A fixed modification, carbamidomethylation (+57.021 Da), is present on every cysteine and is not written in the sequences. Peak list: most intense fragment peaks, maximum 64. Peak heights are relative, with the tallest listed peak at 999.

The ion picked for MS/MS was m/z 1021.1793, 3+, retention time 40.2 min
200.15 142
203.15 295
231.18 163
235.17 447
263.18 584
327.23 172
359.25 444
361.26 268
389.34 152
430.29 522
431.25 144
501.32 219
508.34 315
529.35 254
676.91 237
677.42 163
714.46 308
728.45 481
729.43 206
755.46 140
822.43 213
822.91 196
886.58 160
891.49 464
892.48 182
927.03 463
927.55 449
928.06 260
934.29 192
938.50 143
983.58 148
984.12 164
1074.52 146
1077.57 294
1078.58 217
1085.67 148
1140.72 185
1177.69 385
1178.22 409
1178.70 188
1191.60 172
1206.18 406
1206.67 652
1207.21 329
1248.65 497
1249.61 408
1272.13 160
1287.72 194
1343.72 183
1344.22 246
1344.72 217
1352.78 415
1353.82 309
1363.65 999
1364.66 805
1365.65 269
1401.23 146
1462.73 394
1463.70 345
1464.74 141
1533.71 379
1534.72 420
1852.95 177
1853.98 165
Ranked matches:
1) YVIGSMGPSGFLPSSNDPDLGQKPLDEIK	90%
Mods: none
Theoretical neutral mass: 3060.5114 Da
Cleavages seen: 11 of 28
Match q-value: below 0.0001
Source protein: methionine synthase (Nmar_1268, A9A1I5)
Position in protein: 115-143
Order taken from the database: Y1-V2, G4-M6, P8-S9, G10-F11, P13-D17, P18-D19, L20-K23, P24-D26, E27-K29
Identified fragments: 263.18 b2 | 927.03 y17^2+ | 235.17 a2 | 1352.78 y12 | 1206.18 y23^2+ | 1177.69 y22^2+ | 1353.82 y12 iso1 | 714.46 y6 | 676.91 y12^2+ | 1140.72 y10 | 1343.72 y26^2+ | 1852.95 y17 | 1191.60 b12-H2O | 1853.98 y17 iso1 | 389.34 y3 | 1085.67 y20^2+ | 983.58 y18^2+

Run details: The sample was sourced from Nitrosopumilus maritimus SCM1. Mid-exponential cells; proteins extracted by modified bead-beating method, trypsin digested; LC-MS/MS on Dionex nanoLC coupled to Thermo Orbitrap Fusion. Conditions of this sample: strain: SCM1; material: whole cells; medium: trace metal clean medium with 1 mM ammonia. Proteolytic enzyme: trypsin. Instrument used: Orbitrap Fusion. Fragment m/z values are accurate only to about 0.5.